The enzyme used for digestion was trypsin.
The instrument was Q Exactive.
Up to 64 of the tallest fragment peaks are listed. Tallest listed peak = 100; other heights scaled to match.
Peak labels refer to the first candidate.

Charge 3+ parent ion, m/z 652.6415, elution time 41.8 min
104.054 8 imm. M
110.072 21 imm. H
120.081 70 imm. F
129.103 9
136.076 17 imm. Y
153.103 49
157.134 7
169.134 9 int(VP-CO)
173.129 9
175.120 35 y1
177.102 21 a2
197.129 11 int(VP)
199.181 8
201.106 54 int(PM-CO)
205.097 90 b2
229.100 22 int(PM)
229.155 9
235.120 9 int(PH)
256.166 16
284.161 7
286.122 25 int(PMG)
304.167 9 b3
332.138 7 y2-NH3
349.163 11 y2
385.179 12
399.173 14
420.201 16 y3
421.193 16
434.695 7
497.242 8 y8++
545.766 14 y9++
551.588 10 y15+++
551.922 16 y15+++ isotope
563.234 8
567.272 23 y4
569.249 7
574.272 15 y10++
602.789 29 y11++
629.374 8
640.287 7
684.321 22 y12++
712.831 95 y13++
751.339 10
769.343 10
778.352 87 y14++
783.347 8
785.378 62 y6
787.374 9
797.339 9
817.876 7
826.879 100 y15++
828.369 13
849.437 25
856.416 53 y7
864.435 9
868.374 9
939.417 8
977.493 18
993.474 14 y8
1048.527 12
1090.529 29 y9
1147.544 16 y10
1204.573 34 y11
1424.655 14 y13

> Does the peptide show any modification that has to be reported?
Yes. Mods: propionamide on C17.

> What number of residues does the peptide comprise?
Peptide length = 18 residues.

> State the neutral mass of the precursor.
M = (m/z − 1.00728) × 3 = 1954.903 Da.

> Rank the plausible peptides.
FGVPMGYGGPHAAFFAC(+71.04)R
Estimated probability: 0.99
Not ruled out: none in contention